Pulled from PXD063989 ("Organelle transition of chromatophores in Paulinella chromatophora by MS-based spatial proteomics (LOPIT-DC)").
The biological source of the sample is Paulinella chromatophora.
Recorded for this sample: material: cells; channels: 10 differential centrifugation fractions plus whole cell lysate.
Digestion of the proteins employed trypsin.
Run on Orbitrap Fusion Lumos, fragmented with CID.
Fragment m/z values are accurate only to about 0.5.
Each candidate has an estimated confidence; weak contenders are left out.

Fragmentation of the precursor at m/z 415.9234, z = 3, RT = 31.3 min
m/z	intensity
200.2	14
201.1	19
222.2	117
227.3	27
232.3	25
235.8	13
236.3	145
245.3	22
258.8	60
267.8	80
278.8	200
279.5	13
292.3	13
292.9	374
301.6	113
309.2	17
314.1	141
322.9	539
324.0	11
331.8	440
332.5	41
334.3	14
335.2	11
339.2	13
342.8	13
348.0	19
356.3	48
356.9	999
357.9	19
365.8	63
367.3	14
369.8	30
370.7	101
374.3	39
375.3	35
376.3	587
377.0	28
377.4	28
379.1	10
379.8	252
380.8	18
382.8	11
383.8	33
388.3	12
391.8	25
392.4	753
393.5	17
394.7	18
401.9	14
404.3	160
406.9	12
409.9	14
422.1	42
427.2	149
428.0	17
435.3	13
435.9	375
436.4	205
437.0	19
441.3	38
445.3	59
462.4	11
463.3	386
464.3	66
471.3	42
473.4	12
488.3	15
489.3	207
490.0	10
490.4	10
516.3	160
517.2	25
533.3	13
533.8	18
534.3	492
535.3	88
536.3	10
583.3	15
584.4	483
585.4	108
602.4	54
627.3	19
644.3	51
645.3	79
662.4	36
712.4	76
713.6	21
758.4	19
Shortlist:
  [TMT6plex]-GSPIQASK[TMT6plex] 99%
PTMs: a TMT 6/10/11-plex tag on the N-terminus and a TMT 6/10/11-plex tag on K8; Monoisotopic mass: 1244.7494 Da; Error: -0.9 ppm; Intensity explained: 63%; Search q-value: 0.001; Precursor neutral mass: 1244.748 Da
Assignments: 236.3 is b3^2, 267.8 is y3^2, 292.9 is b4^2, 331.8 is y4^2, 356.3 is b2-18, 356.9 is b5^2, 374.3 is b2, 376.3 is y1, 392.4 is b6^2, 435.9 is b7^2, 445.3 is y2-18, 463.3 is y2, 464.3 is y2+i, 471.3 is b3, 516.3 is y3-18, 517.2 is y3-18+i, 534.3 is y3, 535.3 is y3+i, 584.4 is b4, 585.4 is b4+i, 662.4 is y4, 712.4 is b5